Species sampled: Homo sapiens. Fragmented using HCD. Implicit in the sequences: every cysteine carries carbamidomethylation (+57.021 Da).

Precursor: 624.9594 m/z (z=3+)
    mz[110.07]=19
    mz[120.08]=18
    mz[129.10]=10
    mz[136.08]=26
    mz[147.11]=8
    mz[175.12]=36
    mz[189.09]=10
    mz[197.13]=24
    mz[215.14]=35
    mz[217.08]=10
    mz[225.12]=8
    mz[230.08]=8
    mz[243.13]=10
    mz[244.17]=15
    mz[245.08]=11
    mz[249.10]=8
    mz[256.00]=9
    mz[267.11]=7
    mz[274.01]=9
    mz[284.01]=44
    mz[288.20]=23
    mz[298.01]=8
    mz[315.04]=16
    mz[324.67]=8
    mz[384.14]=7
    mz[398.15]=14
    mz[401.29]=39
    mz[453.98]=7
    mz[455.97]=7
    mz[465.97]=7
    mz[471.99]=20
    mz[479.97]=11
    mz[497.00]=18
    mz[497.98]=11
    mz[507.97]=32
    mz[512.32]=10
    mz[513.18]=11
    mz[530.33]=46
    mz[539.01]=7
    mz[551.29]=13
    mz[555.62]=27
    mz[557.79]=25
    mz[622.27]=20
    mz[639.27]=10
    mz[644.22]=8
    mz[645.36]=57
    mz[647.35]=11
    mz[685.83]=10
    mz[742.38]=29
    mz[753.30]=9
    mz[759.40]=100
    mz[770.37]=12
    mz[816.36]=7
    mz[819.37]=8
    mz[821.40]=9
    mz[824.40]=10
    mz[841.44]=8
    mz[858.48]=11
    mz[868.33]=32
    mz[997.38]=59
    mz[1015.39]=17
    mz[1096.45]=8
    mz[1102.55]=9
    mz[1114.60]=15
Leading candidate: ELMQ[Deamidated]HMDEVNDELIR - 0.99
Modified residues: deamidation on Q4
Monoisotopic mass: 1871.8393 Da
Precursor mass error: +9.1 ppm
Bond coverage: 10 of 14
Neutral mass: 1871.856 Da
Order not shown by the fragments: E1-L2, M3-Q4, H5-M6, D7-E8
Peak assignments:
imm H: 110.07
y1: 175.12
a2: 215.14
DE-CO internal: 217.08
b2-H2O: 225.12
ND internal: 230.08
b2: 243.13
DE internal: 245.08
Q[Deamidated]H internal: 267.11
y2: 288.20
HMD internal: 384.14
MQ[Deamidated]H internal: 398.15
y3: 401.29
y4-H2O: 512.32
Q[Deamidated]HMD internal: 513.18
y4: 530.33
b5-H2O: 622.27
y5: 645.36
y11 2+: 685.83
y6-NH3: 742.38
y6: 759.40
y7-NH3: 841.44
y7: 858.48
b7-H2O: 868.33
b8-H2O: 997.38
b8: 1015.39
b9-H2O: 1096.45
y9: 1102.55